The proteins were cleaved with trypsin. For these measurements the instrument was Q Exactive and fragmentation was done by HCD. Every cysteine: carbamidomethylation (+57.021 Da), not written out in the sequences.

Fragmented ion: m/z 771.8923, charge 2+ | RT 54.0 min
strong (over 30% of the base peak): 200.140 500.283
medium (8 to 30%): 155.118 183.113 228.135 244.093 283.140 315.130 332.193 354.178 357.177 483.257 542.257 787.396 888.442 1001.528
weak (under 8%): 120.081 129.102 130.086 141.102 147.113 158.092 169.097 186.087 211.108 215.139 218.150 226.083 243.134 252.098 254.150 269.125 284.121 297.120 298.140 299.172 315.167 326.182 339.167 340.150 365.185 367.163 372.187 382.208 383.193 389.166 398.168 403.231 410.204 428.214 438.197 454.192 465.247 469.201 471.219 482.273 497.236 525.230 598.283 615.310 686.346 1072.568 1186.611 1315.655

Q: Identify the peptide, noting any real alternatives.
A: NIENALTTADPANAK (confident, 99%)

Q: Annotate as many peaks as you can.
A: 147.11: y1 | 218.15: y2 | 332.19: y3 | 403.23: y4 | 500.28: y5 | 615.31: y6 | 686.35: y7 | 787.40: y8 | 888.44: y9 | 1001.53: y10 | 1072.57: y11 | 1186.61: y12 | 1315.66: y13 | 228.14: b2 | 357.18: b3 | 471.22: b4 | 542.26: b5 | 129.10: y1-H2O | 130.09: y1-NH3 | 315.17: y3-NH3 | 483.26: y5-NH3 | 598.28: y6-NH3 | 211.11: b2-NH3 | 339.17: b3-H2O | 340.15: b3-NH3 | 454.19: b4-NH3 | 525.23: b5-NH3 | 200.14: a2 | 141.10: int PA-CO | 158.09: int NA-CO | 169.10: int PA | 186.09: int NA | 215.14: int LT | 226.08: int EN-H2O | 243.13: int IE | 244.09: int EN | 283.14: int PAN | 297.12: int ENA-H2O | 299.17: int NAL | 315.13: int ENA | 354.18: int PANA | 389.17: int TTAD | 398.17: int DPAN | 428.21: int IENA

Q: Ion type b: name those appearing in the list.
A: b2, b3, b4 and b5.